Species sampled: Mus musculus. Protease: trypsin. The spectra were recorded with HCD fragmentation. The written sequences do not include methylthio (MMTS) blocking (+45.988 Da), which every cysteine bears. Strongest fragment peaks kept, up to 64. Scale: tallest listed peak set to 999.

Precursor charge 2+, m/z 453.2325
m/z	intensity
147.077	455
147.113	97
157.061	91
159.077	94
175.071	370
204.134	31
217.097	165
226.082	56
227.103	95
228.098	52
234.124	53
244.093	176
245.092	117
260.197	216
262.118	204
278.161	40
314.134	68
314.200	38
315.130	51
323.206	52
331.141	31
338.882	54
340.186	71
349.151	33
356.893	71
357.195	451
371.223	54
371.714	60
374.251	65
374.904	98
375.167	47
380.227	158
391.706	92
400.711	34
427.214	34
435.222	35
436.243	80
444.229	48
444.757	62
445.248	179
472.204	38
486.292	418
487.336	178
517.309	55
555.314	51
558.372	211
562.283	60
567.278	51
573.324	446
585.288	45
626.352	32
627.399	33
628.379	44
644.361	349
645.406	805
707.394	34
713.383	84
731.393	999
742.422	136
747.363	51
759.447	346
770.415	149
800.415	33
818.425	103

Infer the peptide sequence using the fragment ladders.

In neutral form, the 2+ precursor at m/z 453.2325 has a mass of 904.450 Da.

Series: y; read from: C-terminus; start: water plus a proton (19.018):
y1 147.113: +128.095 = K
y2 260.197: +113.084 = L/I
y4 486.292: +226.095 = possibly E + P (order not shown)
y5 573.324: +87.032 = S
y6 644.361: +71.037 = A
y7 731.393: +87.032 = S
y8 818.425: +87.032 = S
MH+ - last y ion: 87.03 = S

Reading, N- to C-terminus: SSSAS<gap 226.095>LK (unresolved stretches are given as masses). L stands for leucine or isoleucine, which have the same mass.

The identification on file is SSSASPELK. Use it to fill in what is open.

226.095: PE, 226.095 by calculation
The whole peptide comes to 904.450 Da, against 904.450 measured.

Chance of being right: 99%
Assigned peaks:
- y1, 147.113
- y2, 260.197
- y4, 486.292
- y5, 573.324
- y6, 644.361
- y7, 731.393
- y8, 818.425
- b2, 175.071
- y5-H2O, 555.314
- y5-H2O++, 278.161
- y6-H2O, 626.352
- y7-H2O, 713.383
- y7-H2O++, 357.195
- y8-H2O, 800.415
- y8-H2O++, 400.711
- b2-H2O, 157.061
- b3-H2O, 244.093
- b4-H2O, 315.130
- a2, 147.077
- precursor-H2O++, 444.229
- internal SA, 159.077
- internal PE, 227.103
- internal SPE, 314.134
- internal PEL, 340.186